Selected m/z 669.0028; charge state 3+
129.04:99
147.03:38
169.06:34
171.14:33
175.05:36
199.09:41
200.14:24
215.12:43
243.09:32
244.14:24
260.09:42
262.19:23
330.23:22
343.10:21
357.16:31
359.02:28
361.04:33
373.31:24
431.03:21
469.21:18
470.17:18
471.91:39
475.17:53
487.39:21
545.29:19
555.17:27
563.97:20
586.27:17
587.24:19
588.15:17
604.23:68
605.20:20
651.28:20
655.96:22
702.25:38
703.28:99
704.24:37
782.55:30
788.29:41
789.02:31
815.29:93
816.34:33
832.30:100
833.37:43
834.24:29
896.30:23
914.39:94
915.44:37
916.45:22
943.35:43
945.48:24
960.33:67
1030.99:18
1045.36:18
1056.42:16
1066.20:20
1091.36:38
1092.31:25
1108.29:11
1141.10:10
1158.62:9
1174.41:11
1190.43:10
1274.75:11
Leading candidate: KVEETDLVMQEVENVSR 99%
Mods: none
Chemical formula: C83H141N23O32S
Precursor error: +1.6 ppm
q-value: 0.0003
Residues whose order the peaks leave open: K1-E3, E4-D6
Labelled peaks: 175.05 is y1, 262.19 is y2, 361.04 is y3, 475.17 is y4, 604.23 is y5, 703.28 is y6, 832.30 is y7, 960.33 is y8, 1091.36 is y9, 1190.43 is y10, 357.16 is b3, 702.25 is b6, 815.29 is b7, 914.39 is b8, 1045.36 is b9, 343.10 is y3-H2O, 586.27 is y5-H2O, 469.21 is b4-NH3, 605.20 is y5 isotope, 704.24 is y6 isotope, 816.34 is b7 isotope, 833.37 is y7 isotope, 915.44 is b8 isotope, 1092.31 is y9 isotope

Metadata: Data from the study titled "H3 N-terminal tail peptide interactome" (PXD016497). Sampled organism(s): Xenopus laevis. Sample details: material: egg extract; extract: biotinylated H3.3 N-terminal tail peptide pull-down, streptavidin beads. Proteolysis: trypsin. Fragmentation was carried out by HCD, with Orbitrap Fusion as the instrument. The fragment scans are low resolution (about ±0.5 m/z).